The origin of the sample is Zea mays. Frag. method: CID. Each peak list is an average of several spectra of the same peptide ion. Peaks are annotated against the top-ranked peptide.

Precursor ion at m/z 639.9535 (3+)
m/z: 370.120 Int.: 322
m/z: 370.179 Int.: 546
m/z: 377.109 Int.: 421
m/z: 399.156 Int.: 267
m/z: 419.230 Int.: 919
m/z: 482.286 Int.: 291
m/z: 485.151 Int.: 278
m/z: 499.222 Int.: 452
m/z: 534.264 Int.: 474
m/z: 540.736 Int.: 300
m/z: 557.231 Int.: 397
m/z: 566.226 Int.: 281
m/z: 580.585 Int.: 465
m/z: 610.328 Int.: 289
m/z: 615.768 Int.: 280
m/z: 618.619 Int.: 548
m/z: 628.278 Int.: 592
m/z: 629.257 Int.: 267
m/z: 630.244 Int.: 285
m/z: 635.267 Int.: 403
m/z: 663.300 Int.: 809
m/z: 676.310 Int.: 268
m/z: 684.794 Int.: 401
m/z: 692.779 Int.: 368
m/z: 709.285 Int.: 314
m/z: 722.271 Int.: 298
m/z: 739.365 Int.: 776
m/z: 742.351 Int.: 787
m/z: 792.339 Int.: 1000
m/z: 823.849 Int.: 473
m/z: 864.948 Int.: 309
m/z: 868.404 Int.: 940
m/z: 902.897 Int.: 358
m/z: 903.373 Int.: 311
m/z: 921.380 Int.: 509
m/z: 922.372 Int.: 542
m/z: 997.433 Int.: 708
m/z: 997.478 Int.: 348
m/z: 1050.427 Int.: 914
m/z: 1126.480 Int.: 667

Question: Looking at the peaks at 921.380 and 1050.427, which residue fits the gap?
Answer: The spacing of 129.047 matches glutamate (E), whose residue mass is 129.043.

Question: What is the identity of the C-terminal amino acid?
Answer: Arginine (R)

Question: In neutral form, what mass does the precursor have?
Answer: From (m/z − 1.00728) × 3 we get 1916.839 Da.

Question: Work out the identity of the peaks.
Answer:
419.230,y3 +FPR
534.264,y4 +D
663.300,y5 +E
792.339,y6 +E
921.380,y7 +E
1050.427,y8 +E
610.328,b5
739.365,b6 +E
370.179,b6 2+
868.404,b7 +E
997.478,b8 +E
499.222,b8 2+
1126.480,b9 +E
628.278,b10 2+ +E
692.779,b11 2+ +E
823.849,b13 2+ +DF
903.373,y7-H2O
922.372,y7 isotope

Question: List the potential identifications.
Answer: RPVQEEEEEEEDFPR (prob. 0.99)

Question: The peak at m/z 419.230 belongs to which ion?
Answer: The peak at m/z 419.230 belongs to y3, i.e. the last 3 residues (FPR), charge 1+.

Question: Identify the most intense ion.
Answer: Assignment for m/z 792.339: y6, i.e. the last 6 residues (EEDFPR), charge 1+.